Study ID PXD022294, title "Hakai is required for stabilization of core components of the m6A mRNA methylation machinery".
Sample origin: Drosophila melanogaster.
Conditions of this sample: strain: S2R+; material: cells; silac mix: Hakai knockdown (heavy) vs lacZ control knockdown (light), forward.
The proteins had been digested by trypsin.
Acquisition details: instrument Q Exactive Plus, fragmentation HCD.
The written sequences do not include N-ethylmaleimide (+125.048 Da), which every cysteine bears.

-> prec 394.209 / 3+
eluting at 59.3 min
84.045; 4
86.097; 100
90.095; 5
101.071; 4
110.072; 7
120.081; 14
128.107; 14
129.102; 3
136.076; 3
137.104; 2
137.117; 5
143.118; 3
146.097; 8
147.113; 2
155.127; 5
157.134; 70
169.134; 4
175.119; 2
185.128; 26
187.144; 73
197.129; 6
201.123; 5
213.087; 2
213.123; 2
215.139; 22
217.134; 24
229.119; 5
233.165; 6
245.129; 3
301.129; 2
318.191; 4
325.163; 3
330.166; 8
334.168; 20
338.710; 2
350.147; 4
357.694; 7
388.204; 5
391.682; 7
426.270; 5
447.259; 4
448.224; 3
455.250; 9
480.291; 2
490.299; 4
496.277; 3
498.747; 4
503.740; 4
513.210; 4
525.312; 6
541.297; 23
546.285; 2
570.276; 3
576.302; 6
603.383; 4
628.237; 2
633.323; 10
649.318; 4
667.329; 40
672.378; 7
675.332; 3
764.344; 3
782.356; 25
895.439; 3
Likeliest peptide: ALTLDPDHYK(+8)
Reliability: secure, 99%
Matched intensity: 72%
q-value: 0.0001
Protein: RE69804p (Tpr2, Q8IGL2)
Interpreted peaks: 155.127 y1; 318.191 y2; 455.250 y3; 570.276 y4; 667.329 y5; 334.168 y5²⁺; 782.356 y6; 391.682 y6²⁺; 895.439 y7; 448.224 y7²⁺; 498.747 y8²⁺; 185.128 b2; 137.117 y1-H2O; 649.318 y5-H2O; 325.163 y5-H2O²⁺; 764.344 y6-H2O; 546.285 y9-H2O²⁺; 496.277 b5-H2O; 157.134 a2; 388.204 p-H2O³⁺; 187.144 internal LT-CO; 197.129 internal LT-H2O; 201.123 internal LD-CO; 213.087 internal DP; 215.139 internal LT; 229.119 internal LD; 301.129 internal HY; 330.166 internal TLD; 350.147 internal PDH; 513.210 internal PDHY; 86.097 imm(L/I); 110.072 imm(H); 136.076 imm(Y)